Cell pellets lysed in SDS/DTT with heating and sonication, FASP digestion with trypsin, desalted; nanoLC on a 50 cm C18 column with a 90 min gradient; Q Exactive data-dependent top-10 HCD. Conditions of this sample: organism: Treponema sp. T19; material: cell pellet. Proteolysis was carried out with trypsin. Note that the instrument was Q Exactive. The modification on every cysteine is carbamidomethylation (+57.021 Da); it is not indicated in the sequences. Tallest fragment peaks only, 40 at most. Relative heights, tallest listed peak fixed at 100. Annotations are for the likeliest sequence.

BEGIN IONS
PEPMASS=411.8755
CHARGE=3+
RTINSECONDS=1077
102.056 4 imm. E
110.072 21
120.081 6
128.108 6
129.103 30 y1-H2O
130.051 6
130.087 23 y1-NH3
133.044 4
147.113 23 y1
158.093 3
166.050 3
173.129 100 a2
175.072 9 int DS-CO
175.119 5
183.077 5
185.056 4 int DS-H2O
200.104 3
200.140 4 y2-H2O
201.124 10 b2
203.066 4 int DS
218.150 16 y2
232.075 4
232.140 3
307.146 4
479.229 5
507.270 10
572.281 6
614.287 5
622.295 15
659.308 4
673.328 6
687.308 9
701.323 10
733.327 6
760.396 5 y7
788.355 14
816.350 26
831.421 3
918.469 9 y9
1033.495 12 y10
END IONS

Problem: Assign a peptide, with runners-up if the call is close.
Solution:
1) SLDSAGRAEEAK (confident)

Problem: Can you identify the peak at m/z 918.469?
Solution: Ion: y9. m/z: 918.469. Corresponds to the last 9 residues (SAGRAEEAK), charge 1+.